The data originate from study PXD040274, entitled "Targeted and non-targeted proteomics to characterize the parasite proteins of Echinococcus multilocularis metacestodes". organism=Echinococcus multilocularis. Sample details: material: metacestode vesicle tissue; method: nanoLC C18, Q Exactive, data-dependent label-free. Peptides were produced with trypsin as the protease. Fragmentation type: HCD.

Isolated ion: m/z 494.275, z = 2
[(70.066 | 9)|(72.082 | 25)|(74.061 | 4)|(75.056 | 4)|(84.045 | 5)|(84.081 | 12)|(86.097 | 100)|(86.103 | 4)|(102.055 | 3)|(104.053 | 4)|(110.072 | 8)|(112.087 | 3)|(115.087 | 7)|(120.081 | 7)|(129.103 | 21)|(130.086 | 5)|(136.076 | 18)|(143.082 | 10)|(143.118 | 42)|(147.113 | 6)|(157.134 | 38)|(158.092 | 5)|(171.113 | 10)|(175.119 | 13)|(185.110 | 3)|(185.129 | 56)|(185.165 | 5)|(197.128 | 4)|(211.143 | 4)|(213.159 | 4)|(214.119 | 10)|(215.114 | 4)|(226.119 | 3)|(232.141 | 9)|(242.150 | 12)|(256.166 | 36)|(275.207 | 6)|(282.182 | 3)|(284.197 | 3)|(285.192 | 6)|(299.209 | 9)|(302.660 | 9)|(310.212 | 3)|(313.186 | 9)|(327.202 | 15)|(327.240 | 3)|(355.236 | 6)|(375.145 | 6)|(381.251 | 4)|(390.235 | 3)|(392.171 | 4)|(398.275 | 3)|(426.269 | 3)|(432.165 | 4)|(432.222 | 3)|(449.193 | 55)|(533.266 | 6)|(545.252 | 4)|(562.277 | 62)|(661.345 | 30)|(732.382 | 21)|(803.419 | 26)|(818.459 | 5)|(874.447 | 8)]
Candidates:
- LAAAVLGC[Carbamidomethyl]GR, probability 0.99
Modifications: carbamidomethylation on C8
Formula: C41H74N14O12S
Monoisotopic mass: 986.5331 Da
Share of listed intensity explained: 78%
Backbone bonds with an ion: 8 of 9
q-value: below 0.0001
Precursor neutral mass: 986.535 Da
Order not fixed by the main ion series: L1-A2
Labelled peaks: immonium V at 72.082, immonium L/I at 86.097, immonium R-NH3 at 112.087, AA-CO internal at 115.087, AA internal at 143.082, AV-CO internal at 143.118, a2 at 157.134, y1-NH3 at 158.092, AV internal at 171.113, y1 at 175.119, b2 at 185.129, VL-CO internal at 185.165, VL internal at 213.159, AAA internal at 214.119, y2-NH3 at 215.114, y2 at 232.141, AAV internal at 242.150, b3 at 256.166, AVL internal at 284.197, a4 at 299.209, AAAV internal at 313.186, b4 at 327.202, AAVL internal at 355.236, y3-NH3 at 375.145, y3 at 392.171, a5 at 398.275, b5 at 426.269, y4-NH3 at 432.165, y4 at 449.193, y5-NH3 at 545.252, y5 at 562.277, y6 at 661.345, y7 at 732.382, y8 at 803.419